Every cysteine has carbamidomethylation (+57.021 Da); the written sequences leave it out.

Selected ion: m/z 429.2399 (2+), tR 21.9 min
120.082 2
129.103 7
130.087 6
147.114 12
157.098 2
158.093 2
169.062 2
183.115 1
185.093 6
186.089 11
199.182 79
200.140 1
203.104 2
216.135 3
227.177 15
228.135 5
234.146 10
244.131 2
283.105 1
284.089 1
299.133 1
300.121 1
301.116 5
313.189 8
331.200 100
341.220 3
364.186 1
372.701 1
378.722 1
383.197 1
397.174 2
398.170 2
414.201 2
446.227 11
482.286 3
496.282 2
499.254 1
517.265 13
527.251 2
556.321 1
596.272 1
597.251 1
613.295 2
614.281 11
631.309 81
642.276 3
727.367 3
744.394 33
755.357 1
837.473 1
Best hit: LLNADPSK, secure, 99%
Molecular formula: C37H64N10O13 | Mass error: -0.2 ppm | Protein: RNA-splicing ligase RtcB homolog (LOC113508025, A0A7E5X325)
Peaks accounted for: 129.10 -> y1-H2O | 130.09 -> y1-NH3 | 147.11 -> y1 | 157.10 -> int. PS-CO | 158.09 -> int. NA-CO | 185.09 -> int. PS | 186.09 -> int. NA | 199.18 -> a2 | 200.14 -> int. LN-CO | 216.14 -> y2-H2O | 227.18 -> b2 | 228.14 -> int. LN | 234.15 -> y2 | 300.12 -> int. DPS | 301.12 -> int. NAD | 313.19 -> y3-H2O | 331.20 -> y3 | 341.22 -> b3 | 364.19 -> y7-NH3^2+ | 372.70 -> y7^2+ | 398.17 -> int. NADP | 414.20 -> int. LNAD | 446.23 -> y4 | 499.25 -> y5-H2O | 517.27 -> y5 | 613.30 -> y6-H2O | 614.28 -> y6-NH3 | 631.31 -> y6 | 727.37 -> y7-NH3 | 744.39 -> y7

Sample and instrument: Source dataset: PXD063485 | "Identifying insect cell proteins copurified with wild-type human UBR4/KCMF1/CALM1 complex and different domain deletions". The origin of the sample is Trichoplusia ni. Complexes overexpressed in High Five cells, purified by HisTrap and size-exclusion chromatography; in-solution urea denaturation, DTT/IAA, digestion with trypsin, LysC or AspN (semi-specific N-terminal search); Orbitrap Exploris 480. Digested with trypsin. Run on Orbitrap Exploris 480, fragmented with HCD.